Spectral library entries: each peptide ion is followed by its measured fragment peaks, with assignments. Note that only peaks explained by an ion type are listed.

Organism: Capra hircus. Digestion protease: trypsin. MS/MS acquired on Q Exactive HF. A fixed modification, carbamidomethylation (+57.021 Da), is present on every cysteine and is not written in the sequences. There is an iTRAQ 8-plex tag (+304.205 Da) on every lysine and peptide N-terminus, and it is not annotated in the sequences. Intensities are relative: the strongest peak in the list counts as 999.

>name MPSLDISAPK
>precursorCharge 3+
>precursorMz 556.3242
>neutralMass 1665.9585
mass,Height,label
274.687,389,y2++
305.208,257,cleaved tag
408.255,182,a1
436.249,999,b1
451.313,335,y1
548.367,507,y2
602.323,111,b3-H2O
620.330,137,b3
848.443,300,b5
//
Posterior probability: 0.99